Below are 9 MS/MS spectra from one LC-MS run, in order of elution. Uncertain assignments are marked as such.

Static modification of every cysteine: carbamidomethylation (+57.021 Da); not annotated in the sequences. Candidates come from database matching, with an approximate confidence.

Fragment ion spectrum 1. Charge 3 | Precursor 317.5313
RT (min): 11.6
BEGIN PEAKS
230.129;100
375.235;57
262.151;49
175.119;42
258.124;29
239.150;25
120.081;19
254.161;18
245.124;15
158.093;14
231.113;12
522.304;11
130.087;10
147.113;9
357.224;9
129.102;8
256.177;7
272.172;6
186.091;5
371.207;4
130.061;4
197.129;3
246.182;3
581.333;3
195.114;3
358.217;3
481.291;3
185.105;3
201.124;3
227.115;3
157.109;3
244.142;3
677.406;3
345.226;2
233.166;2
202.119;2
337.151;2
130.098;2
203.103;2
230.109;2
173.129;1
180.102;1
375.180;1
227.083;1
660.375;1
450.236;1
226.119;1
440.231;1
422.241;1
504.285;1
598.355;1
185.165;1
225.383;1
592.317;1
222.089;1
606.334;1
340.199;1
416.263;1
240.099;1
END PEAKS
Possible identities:
#1 VRPQQ[Ammonia-loss]LVK, moderate
#2 VRPQ[Ammonia-loss]QLVK, very low
The fragments leave the site open.
Labelled peaks (first sequence): 239.150 (b2-NH3), 120.081 (b2-NH3²⁺), 130.087 (y1-NH3), 147.113 (y1), 129.102 (y1-H2O), 256.177 (b2), 246.182 (y2), 581.333 (y5-NH3), 481.291 (b4), 598.355 (y5), 592.317 (b5)

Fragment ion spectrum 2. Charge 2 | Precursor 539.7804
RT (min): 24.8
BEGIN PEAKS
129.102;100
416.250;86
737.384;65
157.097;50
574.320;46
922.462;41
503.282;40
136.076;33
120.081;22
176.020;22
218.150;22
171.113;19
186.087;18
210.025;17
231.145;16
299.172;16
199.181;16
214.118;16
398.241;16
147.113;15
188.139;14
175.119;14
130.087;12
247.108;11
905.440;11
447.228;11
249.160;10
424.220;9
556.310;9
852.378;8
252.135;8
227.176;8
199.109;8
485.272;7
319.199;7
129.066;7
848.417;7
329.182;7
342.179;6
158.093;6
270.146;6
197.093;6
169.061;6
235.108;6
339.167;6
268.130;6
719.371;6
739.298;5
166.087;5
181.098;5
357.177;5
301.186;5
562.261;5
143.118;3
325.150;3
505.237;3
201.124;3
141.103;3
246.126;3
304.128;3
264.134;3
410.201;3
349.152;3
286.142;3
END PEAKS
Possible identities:
#1 [Carbamyl]-LGQYASPTAK, high
Calculated monoisotopic mass: 1077.5455 Da | Mass error: +0.7 ppm | Backbone bonds with an ion: 9 of 9 | Order not shown by the fragments: none
Labelled peaks: 129.102 (a1), 416.250 (y4), 737.384 (y7), 157.097 (b1), 574.320 (y6), 922.462 (y9), 503.282 (y5), 136.076 (Y immonium), 218.150 (y2), 171.113 (internal-PT-CO), 186.087 (internal-GQ), 214.118 (b2), 398.241 (y4-H2O), 147.113 (y1), 130.087 (y1-NH3), 905.440 (y9-NH3), 424.220 (y8-H2O²⁺), 556.310 (y6-H2O), 252.135 (internal-PTA-H2O), 199.109 (internal-PT), 485.272 (y5-H2O), 319.199 (y3), 848.417 (y8-NH3), 342.179 (b3), 158.093 (internal-GQ-CO), 270.146 (internal-PTA), 235.108 (internal-YA), 268.130 (internal-SPT-H2O), 719.371 (y7-H2O), 181.098 (internal-PT-H2O), 357.177 (internal-ASPT), 301.186 (y3-H2O), 325.150 (b3-NH3), 505.237 (b4), 201.124 (y2-NH3), 349.152 (internal-GQY), 286.142 (internal-SPT)

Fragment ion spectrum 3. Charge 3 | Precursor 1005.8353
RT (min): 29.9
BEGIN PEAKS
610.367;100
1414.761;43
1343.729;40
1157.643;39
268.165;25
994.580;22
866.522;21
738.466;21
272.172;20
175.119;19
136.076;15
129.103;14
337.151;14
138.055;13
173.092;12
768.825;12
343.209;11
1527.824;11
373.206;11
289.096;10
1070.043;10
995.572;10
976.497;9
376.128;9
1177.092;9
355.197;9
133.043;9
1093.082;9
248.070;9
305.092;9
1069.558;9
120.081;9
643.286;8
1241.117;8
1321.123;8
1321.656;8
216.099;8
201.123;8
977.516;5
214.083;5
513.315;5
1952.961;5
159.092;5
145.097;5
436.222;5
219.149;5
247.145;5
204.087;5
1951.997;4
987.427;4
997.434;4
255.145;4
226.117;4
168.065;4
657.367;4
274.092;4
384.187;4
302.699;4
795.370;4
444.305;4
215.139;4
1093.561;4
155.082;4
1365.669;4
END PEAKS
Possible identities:
#1 ATLSCGASQSVSSSYLAWYQQKPGLAPR at M+2, very high
Calculated monoisotopic mass: 3012.4764 Da | Backbone bonds with an ion: 17 of 27 | Order not shown by the fragments: A1-T2, L3-S4, G6-A7, S8-Q9, S10-V11, S12-L16, G24-L25
Labelled peaks: 610.367 (y6), 1414.761 (y12), 1343.729 (y11), 1157.643 (y10), 268.165 (b3-H2O), 994.580 (y9), 866.522 (y8), 738.466 (y7), 272.172 (y2), 175.119 (y1), 136.076 (Y immonium), 173.092 (b2), 343.209 (y3), 373.206 (b4), 289.096 (internal-CGA), 976.497 (y17²⁺), 376.128 (internal-SCGA), 1177.092 (y21²⁺), 355.197 (b4-H2O), 133.043 (C(cam) immonium), 248.070 (internal-SC), 305.092 (internal-SCG), 1069.558 (y19²⁺), 643.286 (b7-H2O), 1241.117 (y23²⁺), 216.099 (internal-SQ), 201.123 (internal-LS), 513.315 (y5), 159.092 (W immonium), 145.097 (a2), 1951.997 (y17), 255.145 (y2-NH3), 215.139 (internal-TL), 155.082 (b2-H2O)

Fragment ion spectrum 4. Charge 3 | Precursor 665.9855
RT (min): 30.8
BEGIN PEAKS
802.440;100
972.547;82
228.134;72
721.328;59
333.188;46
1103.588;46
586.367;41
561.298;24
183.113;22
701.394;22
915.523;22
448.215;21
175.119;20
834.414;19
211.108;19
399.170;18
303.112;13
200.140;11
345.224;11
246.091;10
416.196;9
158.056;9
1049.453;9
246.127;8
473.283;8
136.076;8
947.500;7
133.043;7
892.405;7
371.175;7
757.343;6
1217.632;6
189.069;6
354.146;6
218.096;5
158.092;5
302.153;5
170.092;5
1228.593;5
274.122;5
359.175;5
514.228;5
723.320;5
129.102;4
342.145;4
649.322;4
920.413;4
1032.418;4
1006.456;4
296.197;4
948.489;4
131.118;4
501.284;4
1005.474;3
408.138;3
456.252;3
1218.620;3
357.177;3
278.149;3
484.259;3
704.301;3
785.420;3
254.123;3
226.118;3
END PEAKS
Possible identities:
#1 [Carbamyl]-NLNEKDYELLCLDGTR, low
#2 NLNEK[Carbamyl]DYELLCLDGTR, very low
The fragments leave the site open.
Labelled peaks (first sequence): 721.328 (y6), 333.188 (y3), 561.298 (y5), 448.215 (y4), 175.119 (y1), 834.414 (y7), 158.056 (b1), 1049.453 (b8), 136.076 (Y immonium), 947.500 (y8), 133.043 (C(cam) immonium), 757.343 (b6), 158.092 (y1-NH3), 514.228 (b4), 920.413 (b7), 1032.418 (b8-NH3), 408.138 (internal-DYE), 357.177 (internal-LNE), 704.301 (y6-NH3)

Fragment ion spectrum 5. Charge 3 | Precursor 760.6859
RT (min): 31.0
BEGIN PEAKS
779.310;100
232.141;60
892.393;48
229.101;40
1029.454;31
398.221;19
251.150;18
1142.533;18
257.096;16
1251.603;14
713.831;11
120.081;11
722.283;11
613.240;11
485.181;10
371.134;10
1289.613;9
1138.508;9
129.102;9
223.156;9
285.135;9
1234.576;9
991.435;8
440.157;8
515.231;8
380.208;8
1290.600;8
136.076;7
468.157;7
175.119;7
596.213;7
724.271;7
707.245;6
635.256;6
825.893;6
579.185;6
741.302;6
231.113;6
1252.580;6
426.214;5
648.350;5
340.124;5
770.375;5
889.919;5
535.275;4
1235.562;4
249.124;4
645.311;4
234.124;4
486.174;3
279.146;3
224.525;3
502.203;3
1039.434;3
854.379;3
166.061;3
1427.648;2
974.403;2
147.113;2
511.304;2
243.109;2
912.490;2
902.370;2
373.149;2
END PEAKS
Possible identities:
#1 CLN[Ammonia-loss]NQQLHFLHIGSCQDGR, very low
#2 CLNNQ[Ammonia-loss]QLHFLHIGSCQDGR, very low
#3 CLNNQQ[Ammonia-loss]LHFLHIGSCQDGR, very low
#4 CLNN[Ammonia-loss]QQLHFLHIGSCQDGR, very low
The fragments leave the site open.
Labelled peaks (first sequence): 779.310 (y7), 232.141 (y2), 892.393 (y8), 1029.454 (y9), 398.221 (internal-LHF), 251.150 (internal-LH), 1142.533 (y10), 1251.603 (b10), 713.831 (y12²⁺), 120.081 (F immonium), 722.283 (y6), 613.240 (b5), 485.181 (b4), 371.134 (b3), 1289.613 (y11), 1138.508 (b9), 223.156 (internal-LH-CO), 285.135 (internal-HF), 1234.576 (b10-NH3), 991.435 (b8), 515.231 (y9²⁺), 468.157 (b4-NH3), 175.119 (y1), 596.213 (b5-NH3), 724.271 (b6-NH3), 635.256 (y5), 825.893 (y14-NH3²⁺), 741.302 (b6), 340.124 (internal-N[Ammonia-loss]NQ), 770.375 (y13²⁺), 889.919 (y15-NH3²⁺), 535.275 (internal-HFLH), 645.311 (y11²⁺), 854.379 (b7), 974.403 (b8-NH3), 511.304 (internal-LHFL), 243.109 (internal-NQ)

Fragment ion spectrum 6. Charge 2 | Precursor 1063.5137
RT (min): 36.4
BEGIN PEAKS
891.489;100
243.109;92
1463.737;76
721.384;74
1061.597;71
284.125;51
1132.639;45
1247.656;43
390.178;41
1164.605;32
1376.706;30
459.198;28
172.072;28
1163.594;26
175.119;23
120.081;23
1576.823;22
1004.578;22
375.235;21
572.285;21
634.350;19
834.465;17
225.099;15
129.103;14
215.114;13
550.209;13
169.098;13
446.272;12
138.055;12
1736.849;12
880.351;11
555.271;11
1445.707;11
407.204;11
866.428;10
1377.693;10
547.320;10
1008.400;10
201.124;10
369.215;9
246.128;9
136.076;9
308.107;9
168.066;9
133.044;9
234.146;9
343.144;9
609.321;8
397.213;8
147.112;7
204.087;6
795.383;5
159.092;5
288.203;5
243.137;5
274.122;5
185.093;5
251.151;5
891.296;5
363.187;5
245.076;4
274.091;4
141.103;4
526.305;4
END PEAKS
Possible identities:
#1 [Carbamyl]-AGAFCLSEDAGLGISSTASLR, high
Calculated monoisotopic mass: 2125.0110 Da | Mass error: +0.9 ppm | Backbone bonds with an ion: 19 of 20 | Order not shown by the fragments: A1-G2
Labelled peaks: 891.489 (y9), 243.109 (b3), 1463.737 (y15), 721.384 (y7), 1061.597 (y11), 1132.639 (y12), 1247.656 (y13), 390.178 (b4), 1376.706 (y14), 172.072 (b2), 175.119 (y1), 120.081 (F immonium), 1576.823 (y16), 1004.578 (y10), 375.235 (y3), 634.350 (y6), 834.465 (y8), 225.099 (b3-H2O), 215.114 (a3), 550.209 (b5), 446.272 (y4), 1736.849 (y17), 547.320 (y5), 201.124 (internal-LS), 246.128 (internal-CL-CO), 308.107 (internal-FC), 133.044 (C(cam) immonium), 288.203 (y2), 274.122 (internal-CL), 245.076 (internal-ED)

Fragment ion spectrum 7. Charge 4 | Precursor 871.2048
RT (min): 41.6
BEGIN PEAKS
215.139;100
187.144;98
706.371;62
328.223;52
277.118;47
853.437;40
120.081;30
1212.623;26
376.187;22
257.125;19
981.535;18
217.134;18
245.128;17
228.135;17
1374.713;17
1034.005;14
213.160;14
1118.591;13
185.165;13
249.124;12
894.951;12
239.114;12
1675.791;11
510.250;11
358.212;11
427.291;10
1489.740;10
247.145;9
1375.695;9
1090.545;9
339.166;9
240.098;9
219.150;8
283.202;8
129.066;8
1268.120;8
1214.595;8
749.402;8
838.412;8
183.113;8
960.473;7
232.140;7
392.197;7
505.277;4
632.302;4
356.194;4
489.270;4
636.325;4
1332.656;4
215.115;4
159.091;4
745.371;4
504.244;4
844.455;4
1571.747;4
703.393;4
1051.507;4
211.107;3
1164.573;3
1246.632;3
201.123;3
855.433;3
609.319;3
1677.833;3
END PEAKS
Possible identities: unknown

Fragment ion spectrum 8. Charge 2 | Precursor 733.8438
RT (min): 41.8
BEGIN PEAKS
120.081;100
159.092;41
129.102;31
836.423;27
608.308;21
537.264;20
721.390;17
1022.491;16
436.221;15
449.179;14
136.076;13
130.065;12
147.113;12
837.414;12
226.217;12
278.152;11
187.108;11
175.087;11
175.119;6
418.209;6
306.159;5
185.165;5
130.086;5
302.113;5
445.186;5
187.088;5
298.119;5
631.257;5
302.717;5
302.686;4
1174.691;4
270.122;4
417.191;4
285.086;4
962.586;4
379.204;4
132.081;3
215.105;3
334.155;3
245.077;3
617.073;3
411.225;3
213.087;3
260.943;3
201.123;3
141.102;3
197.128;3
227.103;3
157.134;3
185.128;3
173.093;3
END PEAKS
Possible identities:
#1 [Glu->pyro-Glu]-EWFWDLATGTMK, moderate
Labelled peaks: 120.081 (F immonium), 159.092 (W immonium), 129.102 (y1-H2O), 836.423 (y8), 608.308 (y6), 537.264 (y5), 721.390 (y7), 1022.491 (y9), 436.221 (y4), 449.179 (internal-FWD), 147.113 (y1), 278.152 (y2), 418.209 (y4-H2O), 306.159 (internal-WF-CO), 130.086 (y1-NH3), 302.113 (internal-WD), 445.186 (b3), 298.119 (b2), 631.257 (b4), 270.122 (a2), 417.191 (a3), 379.204 (y3), 334.155 (internal-WF), 157.134 (internal-LA-CO), 185.128 (internal-LA), 173.093 (internal-AT)

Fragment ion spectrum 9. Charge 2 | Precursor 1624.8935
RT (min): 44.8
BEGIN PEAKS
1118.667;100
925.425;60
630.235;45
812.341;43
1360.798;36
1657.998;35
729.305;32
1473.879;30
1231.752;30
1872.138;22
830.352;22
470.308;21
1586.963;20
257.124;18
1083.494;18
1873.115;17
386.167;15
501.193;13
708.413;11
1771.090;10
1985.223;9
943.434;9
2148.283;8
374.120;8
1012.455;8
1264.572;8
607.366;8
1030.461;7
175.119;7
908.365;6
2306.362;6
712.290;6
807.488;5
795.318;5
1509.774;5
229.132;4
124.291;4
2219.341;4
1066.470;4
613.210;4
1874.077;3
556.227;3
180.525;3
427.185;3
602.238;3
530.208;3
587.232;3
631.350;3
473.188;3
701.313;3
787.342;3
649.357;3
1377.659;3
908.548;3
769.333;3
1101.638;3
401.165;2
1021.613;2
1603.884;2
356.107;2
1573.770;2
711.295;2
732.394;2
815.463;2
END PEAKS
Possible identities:
#1 [Carbamyl]-GGVEDEVTLSAYITIALLEIPLTVTHPVVR, high
Calculated monoisotopic mass: 3247.7704 Da | Mass error: +0.6 ppm | Backbone bonds with an ion: 24 of 29 | Order not shown by the fragments: G1-V3, L22-T23, P27-V29
Labelled peaks: 1118.667 (y10), 925.425 (b9-H2O), 630.235 (b6), 812.341 (b8-H2O), 1360.798 (y12), 1657.998 (y15), 729.305 (b7), 1473.879 (y13), 1231.752 (y11), 1872.138 (y17), 830.352 (b8), 470.308 (y4), 1586.963 (y14), 257.124 (b3), 1083.494 (b11-H2O), 386.167 (b4), 501.193 (b5), 708.413 (y6), 1771.090 (y16), 1985.223 (y18), 943.434 (b9), 2148.283 (y19), 374.120 (internal-EDE), 1012.455 (b10-H2O), 1264.572 (b12), 607.366 (y5), 1030.461 (b10), 175.119 (y1), 2306.362 (y21), 807.488 (y7), 229.132 (a3), 2219.341 (y20), 602.238 (a6), 473.188 (internal-VEDE), 701.313 (a7), 1377.659 (b13), 1101.638 (y10-NH3), 401.165 (internal-GVED), 1021.613 (y9), 356.107 (internal-EDE-H2O), 1573.770 (b15-H2O), 711.295 (b7-H2O)

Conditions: The sample was obtained from Homo sapiens. Digestion of the proteins employed trypsin. Instrument: Q Exactive HF (fragmentation by HCD).